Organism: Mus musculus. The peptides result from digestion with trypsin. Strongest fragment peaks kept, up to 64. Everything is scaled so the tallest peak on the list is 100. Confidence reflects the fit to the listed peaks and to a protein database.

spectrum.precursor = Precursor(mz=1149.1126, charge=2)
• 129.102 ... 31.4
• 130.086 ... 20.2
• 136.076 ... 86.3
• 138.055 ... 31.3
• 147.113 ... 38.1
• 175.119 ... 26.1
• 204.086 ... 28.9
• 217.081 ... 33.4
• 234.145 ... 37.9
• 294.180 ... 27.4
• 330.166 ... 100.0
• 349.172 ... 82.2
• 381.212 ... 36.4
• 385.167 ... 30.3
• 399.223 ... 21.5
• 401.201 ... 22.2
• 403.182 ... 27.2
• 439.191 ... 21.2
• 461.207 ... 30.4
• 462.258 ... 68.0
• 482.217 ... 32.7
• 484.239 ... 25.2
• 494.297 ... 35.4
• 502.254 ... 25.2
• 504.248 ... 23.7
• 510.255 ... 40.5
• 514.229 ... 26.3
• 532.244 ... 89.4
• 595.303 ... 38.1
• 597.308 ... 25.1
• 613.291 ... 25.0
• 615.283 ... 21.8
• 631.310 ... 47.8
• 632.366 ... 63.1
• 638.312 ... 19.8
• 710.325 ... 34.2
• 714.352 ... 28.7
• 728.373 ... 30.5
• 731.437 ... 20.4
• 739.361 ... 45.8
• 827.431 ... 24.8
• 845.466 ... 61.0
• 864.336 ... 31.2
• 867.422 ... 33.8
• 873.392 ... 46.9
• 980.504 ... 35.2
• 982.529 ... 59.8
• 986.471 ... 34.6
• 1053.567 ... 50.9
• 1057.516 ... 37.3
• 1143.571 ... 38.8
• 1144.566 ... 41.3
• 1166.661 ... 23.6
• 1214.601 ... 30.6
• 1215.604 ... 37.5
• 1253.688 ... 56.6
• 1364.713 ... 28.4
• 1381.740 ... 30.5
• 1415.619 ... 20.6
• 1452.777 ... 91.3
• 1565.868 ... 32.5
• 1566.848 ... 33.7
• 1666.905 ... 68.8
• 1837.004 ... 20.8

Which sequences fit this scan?
1) TDLMAVTLAQSLAHNVGIISDK (0.99)

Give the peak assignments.
b3	330.166
b5	532.244
y3	349.172
y16	1666.905
y4	462.258
y6	632.366
y8	845.466
y9	982.529
y12	1253.688
y10	1053.567
b6	631.310
y1	147.113
b2	217.081
y15	1565.868
y1-H2O	129.102
y13	1381.740
b4	461.207
b7-H2O	714.352
y13-NH3	1364.713
b5-H2O	514.229
b8-H2O	827.431
a5	504.248
y11	1166.661
y18	1837.004
y7	731.437
y1-NH3	130.086